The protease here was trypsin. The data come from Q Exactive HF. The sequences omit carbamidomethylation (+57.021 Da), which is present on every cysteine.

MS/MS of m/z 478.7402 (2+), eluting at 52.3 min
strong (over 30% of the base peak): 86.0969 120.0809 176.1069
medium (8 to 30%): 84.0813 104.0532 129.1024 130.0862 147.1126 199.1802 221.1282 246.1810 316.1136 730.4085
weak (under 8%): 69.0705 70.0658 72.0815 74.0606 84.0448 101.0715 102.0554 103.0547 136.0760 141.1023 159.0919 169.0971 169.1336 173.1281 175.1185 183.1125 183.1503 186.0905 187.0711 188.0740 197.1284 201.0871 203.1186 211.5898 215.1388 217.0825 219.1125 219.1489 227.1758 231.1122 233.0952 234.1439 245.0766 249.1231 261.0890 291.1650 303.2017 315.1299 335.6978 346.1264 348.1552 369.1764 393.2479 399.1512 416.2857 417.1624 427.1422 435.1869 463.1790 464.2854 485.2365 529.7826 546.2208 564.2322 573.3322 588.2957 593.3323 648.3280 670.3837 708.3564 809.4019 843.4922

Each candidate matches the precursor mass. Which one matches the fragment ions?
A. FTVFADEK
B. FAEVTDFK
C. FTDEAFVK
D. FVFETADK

C fits best.

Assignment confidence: very strong, 99%
Peak assignments:
mz,ion
120.08,imm F
221.13,a2
316.11,int. DEA
147.11,y1
129.10,y1-H2O
246.18,y2
84.08,imm K-NH3
130.09,y1-NH3
708.36,y6
72.08,imm V
393.25,y3
417.16,int. TDEA
463.18,int. DEAF
809.40,y7
464.29,y4
593.33,y5
249.12,b2
74.06,imm T
102.06,imm E
346.13,int. TDE
564.23,b5
84.04,imm E-H2O
546.22,b5-H2O
348.16,int. EAF
231.11,b2-H2O